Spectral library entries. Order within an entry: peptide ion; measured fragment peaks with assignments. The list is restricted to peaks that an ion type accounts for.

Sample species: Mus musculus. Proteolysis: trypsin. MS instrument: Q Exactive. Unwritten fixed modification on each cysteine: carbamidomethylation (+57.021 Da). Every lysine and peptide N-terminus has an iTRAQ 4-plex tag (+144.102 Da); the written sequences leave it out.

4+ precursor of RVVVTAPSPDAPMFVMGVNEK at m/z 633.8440
104.053 12 imm M
120.081 73 imm F
129.102 8 internal-GV-CO
145.108 13 tag ion
157.097 5 internal-GV
185.092 9 internal-PS
189.069 7 internal-MG
201.106 17 internal-PM-CO
213.087 20 internal-PD
229.101 23 internal-PM
284.124 24 internal-PDA
288.138 5 internal-VMG
291.215 61 y1
376.169 16 internal-PMF
381.177 11 internal-PDAP
385.754 14 b6^2
397.172 11 internal-PSPD
402.247 18 y2-H2O
420.258 29 y2
468.209 10 internal-PSPDA
468.791 9 b8-H2O^2
477.797 25 b8^2
499.347 6 b3
517.274 15 y3-NH3
534.301 68 y3
565.262 8 internal-PSPDAP
574.831 7 b10-H2O^2
583.837 87 b10^2
598.417 13 b4
610.350 10 b11-H2O^2
619.355 100 b11^2
667.882 61 b12^2
673.365 7 y5-NH3
681.454 7 b5-H2O
690.391 83 y5
699.465 13 b5
733.403 31 b13^2
742.507 15 a6
770.502 61 b6
804.407 7 y6-NH3
806.937 11 b14^2
821.432 51 y6
920.501 12 y7
926.592 10 a8
936.576 17 b8-H2O
954.587 36 b8
1067.569 6 y8
1166.666 30 b10
1237.703 37 b11
1465.795 5 b13
Certainty: confident

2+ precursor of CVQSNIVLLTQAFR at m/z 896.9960
120.081 11 imm F
145.108 23 tag ion
158.092 11 y1-NH3
175.119 37 y1
202.082 7 internal-SN
213.160 7 internal-IV
228.134 9 internal-VQ
230.113 7 internal-TQ
277.145 55 a1
301.150 9 internal-TQA
305.140 100 b1
305.161 9 y2-NH3
315.165 11 internal-VQS
322.188 6 y2
327.202 6 internal-NIV
330.141 5 internal-QSN
376.217 13 a2
393.224 6 y3
404.208 30 b2
414.235 11 internal-SNIV
504.273 8 a3
521.282 8 y4
532.267 30 b3
579.338 5 y10-NH3^2
601.288 9 b4-H2O
619.300 9 b4
622.330 13 y5
715.331 9 b5-H2O
733.342 34 b5
735.415 13 y6
846.426 21 b6
848.500 19 y7
945.493 10 b7
947.570 22 y8
1060.652 12 y9
1174.693 10 y10
1261.727 27 y11
1372.760 8 y12-NH3
1389.786 15 y12
1488.850 13 y13
Certainty: confident

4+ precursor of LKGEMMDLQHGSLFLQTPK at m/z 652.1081
101.071 8 imm Q
110.071 37 imm H
120.081 22 imm F
145.108 12 tag ion
194.638 12 y2^2
195.088 6 internal-HG
242.150 4 internal-LQ
264.109 5 internal-HGS-H2O
282.120 6 internal-HGS
291.215 50 y1
358.731 11 b4^2
388.268 100 y2
424.252 7 b5^2
471.305 6 y3-H2O
489.316 16 y3
489.771 4 b6^2
491.260 9 b10^3
510.267 20 b11^3
539.277 27 b12^3
547.286 52 b7^2
576.972 5 b13^3
599.365 4 y4-H2O
600.348 15 y4-NH3
603.828 14 b8^2
617.376 7 y4
667.858 27 b9^2
716.456 6 b4
730.461 5 y5
736.387 8 b10^2
764.897 14 b11^2
799.408 20 b12-H2O^2
808.414 20 b12^2
847.501 5 b5
855.950 11 b13-H2O^2
864.956 9 b13^2
938.490 7 b14^2
1093.564 18 b7
1206.649 7 b8
1334.708 11 b9
Certainty: confident

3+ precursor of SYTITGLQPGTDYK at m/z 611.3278
101.071 8 imm Q
136.076 12 imm Y
145.108 26 tag ion
232.141 7 b1
291.215 100 y1
371.156 8 internal-PGTD
395.205 8 b2
403.712 11 y6-H2O^2
412.717 11 y6^2
454.279 68 y2
478.242 26 b3-H2O
496.253 36 b3
569.306 12 y3
581.342 7 a4
591.327 14 b4-H2O
609.337 17 b4
670.354 9 y4
692.376 13 b5-H2O
709.366 6 y5-H2O
710.388 7 b5
727.373 24 y5
749.396 27 b6-H2O
767.407 45 b6
806.417 7 y6-H2O
824.429 57 y6
Certainty: confident